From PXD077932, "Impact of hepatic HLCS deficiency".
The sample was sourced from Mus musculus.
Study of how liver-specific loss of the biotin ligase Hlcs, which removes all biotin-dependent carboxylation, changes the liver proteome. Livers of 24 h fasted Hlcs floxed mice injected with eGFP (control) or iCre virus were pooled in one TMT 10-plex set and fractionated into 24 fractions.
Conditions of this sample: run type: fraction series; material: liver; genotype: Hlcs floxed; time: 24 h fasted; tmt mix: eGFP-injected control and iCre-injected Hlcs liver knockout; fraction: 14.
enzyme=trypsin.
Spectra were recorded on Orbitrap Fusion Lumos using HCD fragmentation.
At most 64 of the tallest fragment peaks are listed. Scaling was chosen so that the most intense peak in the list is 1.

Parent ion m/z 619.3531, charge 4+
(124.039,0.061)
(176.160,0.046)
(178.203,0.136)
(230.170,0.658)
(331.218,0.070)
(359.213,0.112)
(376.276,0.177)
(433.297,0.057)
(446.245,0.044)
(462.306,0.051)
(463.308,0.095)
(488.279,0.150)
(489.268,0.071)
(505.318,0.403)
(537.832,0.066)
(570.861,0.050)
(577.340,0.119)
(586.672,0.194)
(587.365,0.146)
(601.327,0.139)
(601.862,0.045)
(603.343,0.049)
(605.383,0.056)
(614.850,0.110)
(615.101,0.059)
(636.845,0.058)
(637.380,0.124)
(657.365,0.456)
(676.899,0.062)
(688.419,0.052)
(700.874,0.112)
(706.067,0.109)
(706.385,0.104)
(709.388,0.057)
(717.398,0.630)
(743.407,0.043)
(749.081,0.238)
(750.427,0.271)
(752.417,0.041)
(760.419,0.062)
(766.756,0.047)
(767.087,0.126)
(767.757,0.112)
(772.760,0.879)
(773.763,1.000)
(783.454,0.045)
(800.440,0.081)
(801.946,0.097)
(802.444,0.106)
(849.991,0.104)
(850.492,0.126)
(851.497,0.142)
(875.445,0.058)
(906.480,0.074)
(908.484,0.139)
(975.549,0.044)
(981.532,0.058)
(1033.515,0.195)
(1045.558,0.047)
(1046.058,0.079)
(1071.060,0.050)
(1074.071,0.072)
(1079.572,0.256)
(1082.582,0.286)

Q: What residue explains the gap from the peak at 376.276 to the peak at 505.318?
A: The interval measures 129.042 and matches glutamate (E), residue mass 129.043.

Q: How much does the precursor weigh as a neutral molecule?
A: 2473.383 Da. Working: subtract the proton mass 1.00728 from the m/z, then multiply by 4.

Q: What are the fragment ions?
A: 230.17 -> whole tag, 331.22 -> a1, 359.21 -> b1, 376.28 -> y1, 446.25 -> b2, 488.28 -> b5²⁺, 505.32 -> y2, 537.83 -> y5²⁺, 586.67 -> b10³⁺, 601.33 -> b7²⁺, 601.86 -> y6²⁺, 614.85 -> precursor-H2O⁴⁺, 615.10 -> precursor-NH3⁴⁺, 636.85 -> b8²⁺, 637.38 -> y7²⁺, 657.37 -> b12³⁺, 700.87 -> b9²⁺, 706.07 -> y13³⁺, 717.40 -> y4, 750.43 -> y9²⁺, 783.45 -> int(PEAQK(+229.16)), 975.55 -> b5

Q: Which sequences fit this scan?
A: (+229.16)-ESGDK(+229.16)PEAQK(+229.16)PN(+0.98)EK(+229.16), secure